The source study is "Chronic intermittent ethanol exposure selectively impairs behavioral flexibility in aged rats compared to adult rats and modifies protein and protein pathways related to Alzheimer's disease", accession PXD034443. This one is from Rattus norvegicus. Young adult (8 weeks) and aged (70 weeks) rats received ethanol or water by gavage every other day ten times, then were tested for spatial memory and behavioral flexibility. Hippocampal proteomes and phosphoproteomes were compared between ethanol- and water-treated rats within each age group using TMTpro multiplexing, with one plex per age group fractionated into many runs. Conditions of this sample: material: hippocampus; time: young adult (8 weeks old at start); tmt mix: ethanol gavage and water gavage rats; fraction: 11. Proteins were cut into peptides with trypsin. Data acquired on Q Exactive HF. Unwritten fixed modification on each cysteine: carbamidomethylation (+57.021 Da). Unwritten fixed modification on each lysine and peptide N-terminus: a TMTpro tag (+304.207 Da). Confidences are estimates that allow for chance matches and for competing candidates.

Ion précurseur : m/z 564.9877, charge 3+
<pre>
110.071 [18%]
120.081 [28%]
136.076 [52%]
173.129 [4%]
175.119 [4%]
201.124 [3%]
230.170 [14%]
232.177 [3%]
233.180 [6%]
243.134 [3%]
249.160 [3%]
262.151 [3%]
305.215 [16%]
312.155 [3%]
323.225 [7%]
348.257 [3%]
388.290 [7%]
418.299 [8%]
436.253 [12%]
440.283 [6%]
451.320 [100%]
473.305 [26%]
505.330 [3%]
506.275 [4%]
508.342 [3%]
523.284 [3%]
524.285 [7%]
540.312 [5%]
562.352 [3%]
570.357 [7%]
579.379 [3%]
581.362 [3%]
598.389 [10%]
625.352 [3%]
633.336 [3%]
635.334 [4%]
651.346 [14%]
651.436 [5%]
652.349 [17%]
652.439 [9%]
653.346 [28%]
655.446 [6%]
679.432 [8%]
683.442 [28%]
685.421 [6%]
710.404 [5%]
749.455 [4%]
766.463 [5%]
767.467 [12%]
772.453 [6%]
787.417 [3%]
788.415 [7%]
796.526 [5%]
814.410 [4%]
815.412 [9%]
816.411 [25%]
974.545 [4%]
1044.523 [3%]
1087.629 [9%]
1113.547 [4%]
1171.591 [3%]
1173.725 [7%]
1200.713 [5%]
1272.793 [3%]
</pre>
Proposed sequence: MSQYLDSLK 99%
Modified residues: only the fixed ones
Formula: C63[13C]14H127N13[15N]4O22S
Explained intensity: 34%
Cleavages seen: 7 of 8
Organism: Rattus norvegicus
Measured neutral mass: 1691.941 Da
Residues whose order the peaks leave open: S7-L8
Peak annotations: y1 = 451.32; y3 = 651.44; y4 = 766.46; b1 = 436.25; b2 = 523.28; b3 = 651.35; b4 = 814.41; b3-H2O = 633.34; imm Y = 136.08; whole tag = 305.22